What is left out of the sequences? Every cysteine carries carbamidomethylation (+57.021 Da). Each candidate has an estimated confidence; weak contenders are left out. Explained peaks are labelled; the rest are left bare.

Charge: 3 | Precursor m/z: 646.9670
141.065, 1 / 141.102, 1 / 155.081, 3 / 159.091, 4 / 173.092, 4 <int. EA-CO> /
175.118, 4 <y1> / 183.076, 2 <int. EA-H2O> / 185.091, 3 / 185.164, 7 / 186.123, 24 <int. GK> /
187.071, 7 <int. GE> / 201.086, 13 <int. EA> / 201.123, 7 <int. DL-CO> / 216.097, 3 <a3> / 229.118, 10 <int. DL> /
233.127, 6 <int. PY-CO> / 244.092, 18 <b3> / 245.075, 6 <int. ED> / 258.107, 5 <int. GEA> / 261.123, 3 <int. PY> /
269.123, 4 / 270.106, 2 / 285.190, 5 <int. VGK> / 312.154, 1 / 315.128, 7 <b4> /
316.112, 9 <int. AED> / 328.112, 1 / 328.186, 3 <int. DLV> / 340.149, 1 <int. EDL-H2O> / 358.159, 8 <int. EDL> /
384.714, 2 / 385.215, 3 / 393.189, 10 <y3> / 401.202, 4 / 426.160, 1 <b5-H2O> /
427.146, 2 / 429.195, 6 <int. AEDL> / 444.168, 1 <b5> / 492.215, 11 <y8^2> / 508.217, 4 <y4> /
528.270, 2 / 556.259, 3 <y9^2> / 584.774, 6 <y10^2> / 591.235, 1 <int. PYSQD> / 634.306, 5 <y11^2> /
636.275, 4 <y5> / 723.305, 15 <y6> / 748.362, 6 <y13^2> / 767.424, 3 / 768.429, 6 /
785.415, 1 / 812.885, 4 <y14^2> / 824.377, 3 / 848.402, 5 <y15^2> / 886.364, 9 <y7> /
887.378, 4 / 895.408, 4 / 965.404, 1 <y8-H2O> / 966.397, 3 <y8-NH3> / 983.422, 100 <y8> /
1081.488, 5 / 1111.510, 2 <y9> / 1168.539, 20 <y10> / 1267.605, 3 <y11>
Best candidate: GGEAEDLVGKPYSQDMSR
Match probability: 99%
Precursor error: +0.1 ppm; Share of listed intensity explained: 84%; Backbone bonds with an ion: 13 of 17; Neutral mass: 1937.879 Da; Residues whose order the peaks leave open: G1-E3, D6-L7, M16-S17

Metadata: The study covers Macaca mulatta and Rattus norvegicus. Heat-stable (boiled, high salt, beta-mercaptoethanol) brain lysate; DTT or TCEP reduction, iodoacetamide alkylation, trypsin digestion, C18 desalting; total or TiO2-enriched phosphopeptides; nanoAcquity C18 140 min gradient, Q Exactive Plus, top-20 DDA HCD. Experimental condition: material: dorsolateral prefrontal cortex; time: 28.6 years of age; age group: aged; extract: heat-stable fraction, total lysate (unenriched). Proteolysis: trypsin.